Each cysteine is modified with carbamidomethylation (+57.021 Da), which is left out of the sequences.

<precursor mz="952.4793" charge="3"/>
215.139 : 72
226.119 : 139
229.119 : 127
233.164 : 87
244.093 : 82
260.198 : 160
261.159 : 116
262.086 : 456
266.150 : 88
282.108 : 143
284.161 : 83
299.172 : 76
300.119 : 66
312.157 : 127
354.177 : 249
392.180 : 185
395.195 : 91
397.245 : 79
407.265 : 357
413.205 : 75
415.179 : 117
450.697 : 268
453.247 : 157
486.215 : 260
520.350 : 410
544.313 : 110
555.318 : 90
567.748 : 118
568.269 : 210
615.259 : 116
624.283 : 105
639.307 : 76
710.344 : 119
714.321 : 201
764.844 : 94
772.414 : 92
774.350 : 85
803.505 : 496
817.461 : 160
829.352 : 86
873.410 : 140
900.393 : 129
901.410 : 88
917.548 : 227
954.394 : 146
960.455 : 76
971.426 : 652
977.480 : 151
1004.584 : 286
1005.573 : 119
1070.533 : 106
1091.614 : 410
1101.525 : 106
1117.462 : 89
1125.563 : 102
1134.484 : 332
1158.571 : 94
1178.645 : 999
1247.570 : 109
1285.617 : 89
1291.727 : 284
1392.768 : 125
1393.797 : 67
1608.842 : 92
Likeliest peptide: NM(+15.99)PQQVDAAYLDTTISSSNPSVIFIK
Estimated probability: 99%
Modified residues: oxidation on M2; Precursor mass error: +3.6 ppm; Share of listed intensity explained: 71%; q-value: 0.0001; Source protein: Peptidase metallopeptidase domain-containing protein (DPMN_064345, A0A9D4CDF6); Protein's organism: Dreissena polymorpha; Residues the ladder does not order: N1-M2, P3-Q5, D12-T13, P20-V22, I25-K26
Marked peaks:
  215.139 int. TI
  226.119 int. PQ
  229.119 int. LD
  233.164 int. IF-CO
  260.198 y2
  261.159 int. IF
  262.086 b2
  266.150 int. PSV-H2O
  284.161 int. PSV
  354.177 int. PQQ
  392.180 int. YLD
  397.245 int. PSVI
  407.265 y3
  453.247 int. PQQV
  520.350 y4
  544.313 int. PSVIF
  568.269 int. PQQVD
  615.259 b5
  639.307 int. PQQVDA
  714.321 b6
  803.505 y7
  829.352 b7
  900.393 b8
  917.548 y8
  954.394 b9-NH3
  971.426 b9
  1004.584 y9
  1091.614 y10
  1117.462 b10-NH3
  1134.484 b10
  1178.645 y11
  1247.570 b11
  1291.727 y12
  1392.768 y13
  1608.842 y15

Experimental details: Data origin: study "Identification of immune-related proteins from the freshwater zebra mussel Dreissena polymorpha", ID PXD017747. The sample was prepared from Dreissena polymorpha. Enzyme used for proteolysis: trypsin. Note that the instrument was Q Exactive HF.